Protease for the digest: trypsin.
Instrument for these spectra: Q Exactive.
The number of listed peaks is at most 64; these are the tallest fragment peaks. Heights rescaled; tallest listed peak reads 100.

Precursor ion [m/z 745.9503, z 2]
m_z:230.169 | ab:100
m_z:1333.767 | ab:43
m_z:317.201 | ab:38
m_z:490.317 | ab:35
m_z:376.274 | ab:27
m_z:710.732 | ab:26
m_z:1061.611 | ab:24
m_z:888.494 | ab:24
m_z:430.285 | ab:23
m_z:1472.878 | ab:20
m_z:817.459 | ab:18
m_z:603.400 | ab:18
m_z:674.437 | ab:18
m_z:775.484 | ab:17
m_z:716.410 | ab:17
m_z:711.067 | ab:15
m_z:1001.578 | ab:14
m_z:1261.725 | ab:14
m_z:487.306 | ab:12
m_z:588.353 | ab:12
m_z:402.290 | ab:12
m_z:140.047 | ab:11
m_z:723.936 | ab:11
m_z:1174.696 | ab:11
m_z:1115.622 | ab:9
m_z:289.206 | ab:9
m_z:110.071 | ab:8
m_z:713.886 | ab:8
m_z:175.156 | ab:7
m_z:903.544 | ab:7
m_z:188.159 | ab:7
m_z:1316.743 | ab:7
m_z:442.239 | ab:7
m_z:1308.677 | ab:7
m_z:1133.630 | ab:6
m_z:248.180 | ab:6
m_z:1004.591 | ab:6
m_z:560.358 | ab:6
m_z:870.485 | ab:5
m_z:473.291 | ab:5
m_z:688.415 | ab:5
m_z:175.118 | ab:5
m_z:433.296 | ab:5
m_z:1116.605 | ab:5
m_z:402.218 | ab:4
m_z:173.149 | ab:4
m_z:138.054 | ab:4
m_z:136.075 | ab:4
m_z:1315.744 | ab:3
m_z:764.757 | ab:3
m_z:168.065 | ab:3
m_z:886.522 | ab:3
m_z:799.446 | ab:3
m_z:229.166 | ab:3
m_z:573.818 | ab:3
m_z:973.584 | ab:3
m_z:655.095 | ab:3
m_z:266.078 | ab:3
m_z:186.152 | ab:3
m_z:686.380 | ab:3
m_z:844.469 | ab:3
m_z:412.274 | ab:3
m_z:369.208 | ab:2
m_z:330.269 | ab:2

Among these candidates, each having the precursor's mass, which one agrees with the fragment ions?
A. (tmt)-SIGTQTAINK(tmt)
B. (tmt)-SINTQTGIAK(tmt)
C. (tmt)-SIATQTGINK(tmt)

Candidate A.

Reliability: 99%
Annotation:
whole tag: 230.17
a1: 289.21
b1: 317.20
y1: 376.27
a2: 402.29
b2-H2O: 412.27
b2: 430.29
y2-NH3: 473.29
b3: 487.31
y2: 490.32
a4: 560.36
b4: 588.35
y3: 603.40
y4: 674.44
a5: 688.42
b5: 716.41
y5: 775.48
b6-H2O: 799.45
b6: 817.46
b7-H2O: 870.49
y6-NH3: 886.52
b7: 888.49
y6: 903.54
a8: 973.58
b8: 1001.58
y7: 1004.59
y8: 1061.61
b9: 1115.62
y9: 1174.70